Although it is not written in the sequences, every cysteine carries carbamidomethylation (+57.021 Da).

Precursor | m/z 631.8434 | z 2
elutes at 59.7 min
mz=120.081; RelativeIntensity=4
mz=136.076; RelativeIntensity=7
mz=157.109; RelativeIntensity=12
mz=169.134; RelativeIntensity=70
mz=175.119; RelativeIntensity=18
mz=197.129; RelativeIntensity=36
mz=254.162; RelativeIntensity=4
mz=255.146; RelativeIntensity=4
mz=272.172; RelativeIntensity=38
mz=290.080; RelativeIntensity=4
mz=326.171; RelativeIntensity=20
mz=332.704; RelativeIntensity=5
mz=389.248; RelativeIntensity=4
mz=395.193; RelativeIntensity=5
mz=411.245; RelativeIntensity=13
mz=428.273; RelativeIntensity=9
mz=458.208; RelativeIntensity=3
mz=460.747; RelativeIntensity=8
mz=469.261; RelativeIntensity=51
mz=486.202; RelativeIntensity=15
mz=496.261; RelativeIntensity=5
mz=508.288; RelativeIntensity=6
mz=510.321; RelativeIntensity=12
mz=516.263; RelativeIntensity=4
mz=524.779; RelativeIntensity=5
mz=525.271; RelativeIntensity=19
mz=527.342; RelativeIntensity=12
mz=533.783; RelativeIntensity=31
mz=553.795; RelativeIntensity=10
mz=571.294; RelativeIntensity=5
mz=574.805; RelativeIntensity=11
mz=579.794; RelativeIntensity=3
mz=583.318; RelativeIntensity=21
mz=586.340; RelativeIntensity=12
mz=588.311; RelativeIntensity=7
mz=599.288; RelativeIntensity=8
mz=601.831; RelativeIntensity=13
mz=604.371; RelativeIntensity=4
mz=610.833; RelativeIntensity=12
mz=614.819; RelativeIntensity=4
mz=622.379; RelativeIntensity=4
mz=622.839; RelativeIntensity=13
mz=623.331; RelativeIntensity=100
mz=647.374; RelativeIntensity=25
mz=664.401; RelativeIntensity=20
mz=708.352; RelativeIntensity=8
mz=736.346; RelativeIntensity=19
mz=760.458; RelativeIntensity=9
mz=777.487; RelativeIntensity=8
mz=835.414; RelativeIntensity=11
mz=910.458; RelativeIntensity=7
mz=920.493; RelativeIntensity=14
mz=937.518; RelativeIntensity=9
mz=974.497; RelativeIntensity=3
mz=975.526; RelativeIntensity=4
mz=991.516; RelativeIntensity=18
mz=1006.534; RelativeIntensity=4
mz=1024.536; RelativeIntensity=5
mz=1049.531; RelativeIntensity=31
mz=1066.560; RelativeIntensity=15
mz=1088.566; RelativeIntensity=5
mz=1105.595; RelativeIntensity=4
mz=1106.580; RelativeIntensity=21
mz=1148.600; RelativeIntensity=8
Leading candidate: PVECLHVRPR (99%)
Elemental formula: C54H91N19O14S; Matched intensity: 83%; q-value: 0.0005; Protein: Alpha-2-macroglobulin (LOC127362165, A0A8P4G730); Protein positions: 648-657; Organism: Dicentrarchus labrax; Order taken from the database: none
Peaks accounted for:
mz,ion
157.109,y1-H2O
169.134,a2
175.119,y1
197.129,b2
254.162,y2-H2O
255.146,y2-NH3
272.172,y2
290.080,int EC
326.171,b3
332.704,y5²⁺
389.248,y6²⁺
411.245,y3-NH3
428.273,y3
458.208,a4
460.747,y7-NH3²⁺
469.261,y7²⁺
486.202,b4
496.261,b8²⁺
524.779,y8-H2O²⁺
525.271,y8-NH3²⁺
527.342,y4
533.783,y8²⁺
571.294,a5
574.805,y9-NH3²⁺
583.318,y9²⁺
599.288,b5
622.839,parent-H2O²⁺
623.331,parent-NH3²⁺
647.374,y5-NH3
664.401,y5
708.352,a6
736.346,b6
760.458,y6-NH3
777.487,y6
835.414,b7
920.493,y7-NH3
937.518,y7
974.497,b8-NH3
991.516,b8
1049.531,y8-NH3
1066.560,y8
1088.566,b9
1148.600,y9-NH3

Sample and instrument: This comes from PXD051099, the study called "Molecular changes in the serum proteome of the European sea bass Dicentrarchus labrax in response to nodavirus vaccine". The sample under study is from Dicentrarchus labrax. Experimental condition: material: blood serum. Protease: trypsin. Data were collected on Orbitrap Exploris 480.